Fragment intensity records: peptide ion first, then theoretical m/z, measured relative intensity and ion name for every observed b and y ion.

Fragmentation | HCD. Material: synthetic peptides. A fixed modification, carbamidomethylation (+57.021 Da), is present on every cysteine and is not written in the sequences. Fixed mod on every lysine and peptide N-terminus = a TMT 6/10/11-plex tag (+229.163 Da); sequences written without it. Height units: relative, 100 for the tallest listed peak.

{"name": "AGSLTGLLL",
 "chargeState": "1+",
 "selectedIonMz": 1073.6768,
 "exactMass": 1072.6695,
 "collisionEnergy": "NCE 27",
 "masses": [942.582,829.498,773.477,716.414,659.393,558.345,445.261,358.229,301.207],
 "heights": [97,100,1,31,41,39,17,7,13],
 "assignment": ["b8","b7","y8","b6","b5","b4","b3","b2","b1"]}

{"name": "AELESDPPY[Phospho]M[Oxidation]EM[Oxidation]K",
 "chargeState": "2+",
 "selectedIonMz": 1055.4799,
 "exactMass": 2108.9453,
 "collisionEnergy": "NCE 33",
 "masses": [1236.524,971.488,874.436,759.409,672.377,652.354,618.766,543.334,523.311,430.250,376.276,301.207],
 "heights": [17,2,100,4,10,1,1,6,2,10,5,5],
 "assignment": ["y7","b7","b6","b5","b4","y3","y7^2","b3","y2","b2","y1","b1"]}

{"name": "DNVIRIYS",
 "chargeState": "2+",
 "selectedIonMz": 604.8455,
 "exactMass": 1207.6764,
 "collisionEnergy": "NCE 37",
 "masses": [864.494,750.451,671.393,651.382,558.308,552.324,470.793,459.240,414.250,345.197,269.113],
 "heights": [53,7,27,7,100,27,27,33,100,47,20],
 "assignment": ["y7","y6","b4","y5","b3","b7^2","b6^2","b2","b5^2","b1","y2"]}

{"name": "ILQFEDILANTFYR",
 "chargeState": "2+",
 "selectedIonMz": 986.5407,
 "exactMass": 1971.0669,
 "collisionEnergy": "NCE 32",
 "masses": [1797.962,1634.899,1629.827,1516.743,1487.831,1388.684,1386.783,1272.740,1241.616,1201.703,1112.573,1088.619,997.547,975.535,884.462,860.508,771.378,731.465,700.341,586.298,584.397,485.251,456.338,343.254,338.182,175.119],
 "heights": [4,2,66,35,4,42,7,16,26,23,25,32,77,78,20,20,18,19,11,7,57,6,61,100,5,26],
 "assignment": ["b13","b12","y13","y12","b11","y11","b10","b9","y10","b8","y9","b7","y8","b6","y7","b5","y6","b4","y5","y4","b3","y3","b2","b1","y2","y1"]}

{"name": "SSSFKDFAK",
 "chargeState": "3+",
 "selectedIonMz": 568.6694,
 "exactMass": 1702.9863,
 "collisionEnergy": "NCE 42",
 "masses": [1110.620,709.408,694.403,664.866,650.887,638.335,629.348,607.371,594.381,555.813,533.837,498.300,491.266,447.313,404.234,376.276,317.202],
 "heights": [5,33,12,9,15,19,12,15,86,100,8,10,20,40,22,91,34],
 "assignment": ["b6","y4","y8^2","b8^2","y7^2","b4","b7^2","y6^2","y3","b6^2","y5^2","b5^2","b3","y2","b2","y1","b1"]}

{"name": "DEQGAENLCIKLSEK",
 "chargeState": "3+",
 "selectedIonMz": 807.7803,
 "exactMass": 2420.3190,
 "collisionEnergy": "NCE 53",
 "masses": [1086.526,973.442,859.399,730.357,705.434,659.320,602.298,592.350,505.318,474.240,376.276,345.197],
 "heights": [2,11,11,18,5,34,23,8,5,43,21,100],
 "assignment": ["b8","b7","b6","b5","y4","b4","b3","y3","y2","b2","y1","b1"]}

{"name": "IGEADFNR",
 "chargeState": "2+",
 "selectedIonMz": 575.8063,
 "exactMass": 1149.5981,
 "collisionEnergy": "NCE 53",
 "masses": [808.358,715.382,622.294,600.355,551.257,529.318,436.230,400.276,343.254,289.162,175.119],
 "heights": [2,27,5,12,2,53,51,28,27,12,100],
 "assignment": ["y7","b5","y5","b4","y4","b3","y3","b2","b1","y2","y1"]}

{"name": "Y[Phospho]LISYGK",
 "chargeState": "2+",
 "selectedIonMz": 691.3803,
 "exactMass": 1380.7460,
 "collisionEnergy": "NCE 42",
 "masses": [1006.485,949.463,909.561,796.477,786.400,699.368,683.393,596.361,586.284,473.200,433.297,376.276],
 "heights": [4,3,12,21,12,37,59,32,67,100,56,27],
 "assignment": ["b6","b5","y6","y5","b4","b3","y4","y3","b2","b1","y2","y1"]}

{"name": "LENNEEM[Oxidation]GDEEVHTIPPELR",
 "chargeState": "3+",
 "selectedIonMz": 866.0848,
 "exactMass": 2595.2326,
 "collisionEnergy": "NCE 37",
 "masses": [1634.705,1535.637,1491.744,1277.552,1190.653,1105.503,1061.610,962.542,958.468,936.910,886.386,829.425,825.483,724.435,700.383,660.351,611.351,586.340,531.309,514.298,481.775,472.297,417.246,343.254,288.203,175.119],
 "heights": [2,2,1,2,1,4,5,19,19,3,3,17,38,22,10,1,100,8,2,7,5,10,1,9,39,16],
 "assignment": ["b12","b11","y13","b9","y10","b7","y9","y8","b6","b14^2","b13^2","b5","y7","y6","b4","y11^2","y5","b3","y9^2","y4","y8^2","b2","y3","b1","y2","y1"]}